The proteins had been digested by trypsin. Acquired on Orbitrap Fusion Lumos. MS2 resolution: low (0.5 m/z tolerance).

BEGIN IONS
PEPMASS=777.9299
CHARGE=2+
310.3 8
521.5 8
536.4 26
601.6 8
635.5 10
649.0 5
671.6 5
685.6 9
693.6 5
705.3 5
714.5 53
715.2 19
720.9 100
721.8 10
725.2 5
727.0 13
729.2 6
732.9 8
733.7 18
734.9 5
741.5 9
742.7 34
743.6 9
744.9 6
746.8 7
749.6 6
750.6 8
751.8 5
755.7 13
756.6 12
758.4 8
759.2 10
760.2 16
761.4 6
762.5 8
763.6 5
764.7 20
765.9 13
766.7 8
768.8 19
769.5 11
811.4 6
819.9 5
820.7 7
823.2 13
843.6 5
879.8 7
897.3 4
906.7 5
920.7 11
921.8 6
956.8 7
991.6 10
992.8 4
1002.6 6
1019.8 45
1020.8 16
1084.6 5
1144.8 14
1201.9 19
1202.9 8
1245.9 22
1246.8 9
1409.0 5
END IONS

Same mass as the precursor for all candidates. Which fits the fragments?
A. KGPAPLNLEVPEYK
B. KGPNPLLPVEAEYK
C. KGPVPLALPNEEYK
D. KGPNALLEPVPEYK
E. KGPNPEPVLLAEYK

Answer: A
b and y ions that find a matching peak: 13 for A, 6 for B, 5 for C, 11 for D and 7 for E.

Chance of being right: 99%
Fragment annotation: y2 (310.3), y4 (536.4), y5 (635.5), y6 (764.7), y8 (991.6), y10 (1201.9), y10^2 (601.6), y12^2 (685.6), b9 (920.7), b10 (1019.8), b12 (1245.9), y6+i (765.9), b9+i (921.8), y8+i (992.8), b10+i (1020.8), y10+i (1202.9), b12+i (1246.8)